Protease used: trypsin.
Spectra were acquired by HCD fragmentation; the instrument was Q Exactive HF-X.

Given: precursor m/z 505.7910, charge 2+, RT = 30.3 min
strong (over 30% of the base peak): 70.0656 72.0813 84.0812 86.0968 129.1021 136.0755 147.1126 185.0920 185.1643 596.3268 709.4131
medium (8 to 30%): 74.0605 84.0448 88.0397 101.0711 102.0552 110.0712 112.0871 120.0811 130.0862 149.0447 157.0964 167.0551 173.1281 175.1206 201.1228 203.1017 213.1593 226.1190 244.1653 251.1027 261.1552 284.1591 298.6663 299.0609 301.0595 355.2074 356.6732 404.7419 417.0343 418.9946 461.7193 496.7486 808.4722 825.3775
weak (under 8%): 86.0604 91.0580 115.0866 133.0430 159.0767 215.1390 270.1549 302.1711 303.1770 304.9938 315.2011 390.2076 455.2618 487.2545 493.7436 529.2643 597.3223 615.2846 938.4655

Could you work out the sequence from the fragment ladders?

Given a precursor m/z of 505.7910 and a charge of 2+, the neutral mass equals 1009.567 Da.

y series (read from the C-terminus; start 19.018, water plus a proton):
y1 175.1206: +156.1028 = R
y2 303.1770: +128.0564 = Q
y 596.3268: +293.1498 = possibly H + R
y 709.4131: +113.0863 = L/I
y 808.4722: +99.0591 = V
Going from the last y ion to the whole peptide (MH+): 202.10 = tentatively T + T

b ladder, starting at 1.007 for a proton, read from the N-terminus:
b2 203.1017: +202.0944 = possibly A + M, or T + T
b3 302.1711: +99.0694 = V

Putting the steps together: <gap 202.0944>VL<gap 293.1498>QR. This is not a full sequence. Leu and Ile weigh the same, so both are written L.

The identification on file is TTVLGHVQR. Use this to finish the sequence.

- TT: calculated 202.095, observed 202.0944
- GHV: calculated 293.149, observed 293.1498
Calculated mass 1009.567 Da; observed 1009.567 Da.

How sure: 99%
Fragment annotation:
immonium V	72.0813
a1+	74.0605
immonium Q-NH3	84.0448
immonium L/I	86.0968
immonium Q	101.0711
immonium H	110.0712
immonium R-NH3	112.0871
y1+	175.1206
b2-H2O+	185.0920
b2+	203.1017
y4++	270.1549
b3-H2O+	284.1591
y5++	298.6663
b3+	302.1711
y2+	303.1770
y6++	355.2074
y7++	404.7419
y8++	455.2618
y5+	596.3268
y6+	709.4131
y7+	808.4722